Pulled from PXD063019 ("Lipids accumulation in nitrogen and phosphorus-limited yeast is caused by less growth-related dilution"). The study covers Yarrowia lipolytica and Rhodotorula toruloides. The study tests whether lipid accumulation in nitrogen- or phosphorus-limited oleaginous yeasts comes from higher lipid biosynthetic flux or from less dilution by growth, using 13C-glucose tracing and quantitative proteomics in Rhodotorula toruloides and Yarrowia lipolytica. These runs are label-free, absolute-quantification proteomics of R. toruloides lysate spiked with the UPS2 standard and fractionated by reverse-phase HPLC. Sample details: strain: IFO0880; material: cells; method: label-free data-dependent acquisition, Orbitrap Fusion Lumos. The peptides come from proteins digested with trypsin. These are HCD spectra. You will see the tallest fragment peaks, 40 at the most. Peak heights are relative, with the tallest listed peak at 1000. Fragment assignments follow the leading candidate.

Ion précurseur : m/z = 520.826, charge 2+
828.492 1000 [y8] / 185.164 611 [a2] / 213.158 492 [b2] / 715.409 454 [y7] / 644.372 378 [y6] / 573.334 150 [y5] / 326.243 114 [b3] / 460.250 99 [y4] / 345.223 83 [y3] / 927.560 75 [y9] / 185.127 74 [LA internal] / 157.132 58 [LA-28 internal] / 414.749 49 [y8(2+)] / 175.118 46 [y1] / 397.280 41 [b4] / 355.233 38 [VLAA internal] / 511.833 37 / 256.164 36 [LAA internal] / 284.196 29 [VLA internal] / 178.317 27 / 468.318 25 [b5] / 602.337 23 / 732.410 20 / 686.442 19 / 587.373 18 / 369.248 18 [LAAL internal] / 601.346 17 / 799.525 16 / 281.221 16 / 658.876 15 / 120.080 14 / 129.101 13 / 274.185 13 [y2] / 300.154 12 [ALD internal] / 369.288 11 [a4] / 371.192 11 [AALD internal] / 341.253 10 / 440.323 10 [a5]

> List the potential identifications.
IVLAALDAVR
ID confidence: 99%

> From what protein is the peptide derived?
mRNA transport regulator (Rt10032_c18g6021, A0A511KR61, Rhodotorula toruloides), residues 792 to 801 (not unique: other genes encoding it, 3).

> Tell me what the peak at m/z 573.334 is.
m/z 573.334 is assigned as y5, that is, the last 5 residues (LDAVR), charge 1+.

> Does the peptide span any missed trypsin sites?
Missed sites: 0.

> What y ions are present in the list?
y1, y2, y3, y4, y5, y6, y7, y8 and y9.